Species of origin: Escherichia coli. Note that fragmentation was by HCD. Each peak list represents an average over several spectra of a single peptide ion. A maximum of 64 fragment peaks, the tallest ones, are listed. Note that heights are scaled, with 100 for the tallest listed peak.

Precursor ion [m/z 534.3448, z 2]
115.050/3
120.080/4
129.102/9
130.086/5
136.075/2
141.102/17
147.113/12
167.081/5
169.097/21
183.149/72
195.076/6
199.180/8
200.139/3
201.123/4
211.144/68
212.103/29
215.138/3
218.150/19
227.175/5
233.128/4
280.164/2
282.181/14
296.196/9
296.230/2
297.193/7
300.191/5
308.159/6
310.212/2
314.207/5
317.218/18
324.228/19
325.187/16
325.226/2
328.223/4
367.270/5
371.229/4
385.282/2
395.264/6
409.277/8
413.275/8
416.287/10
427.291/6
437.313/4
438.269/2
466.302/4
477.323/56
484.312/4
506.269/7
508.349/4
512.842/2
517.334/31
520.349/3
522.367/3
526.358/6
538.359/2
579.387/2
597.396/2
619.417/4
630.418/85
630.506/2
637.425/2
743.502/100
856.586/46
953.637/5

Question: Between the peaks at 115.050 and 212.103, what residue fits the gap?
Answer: They sit 97.053 apart, and that matches proline (P) (residue mass 97.053).

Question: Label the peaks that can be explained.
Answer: 743.502 y7 | 630.418 y6 | 183.149 int PL-CO | 211.144 int PL | 477.323 y9++ | 856.586 y8 | 517.334 y5 | 212.103 b2 | 324.228 int PLI | 218.150 y2 | 317.218 y3 | 325.187 b3 | 147.113 y1 | 416.287 y4 | 129.102 y1-H2O | 296.196 int ITV-H2O | 413.275 int ITVV | 199.180 int LI-CO | 297.193 a3 | 427.291 int IITV | 227.175 int LI | 953.637 y9 | 314.207 int ITV | 130.086 y1-NH3 | 300.191 y3-NH3 | 437.313 int PLII | 328.223 int IIT | 201.123 y2-NH3 | 371.229 int TVVA | 115.050 b1 | 200.139 y2-H2O | 215.138 int IT | 637.425 int PLIITV | 438.269 b4 | 310.212 int IIT-H2O | 538.359 int PLIIT | 325.226 int PLI isotope

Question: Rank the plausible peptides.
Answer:
  (+43.01)-APLIITVVAK (confident, 99%)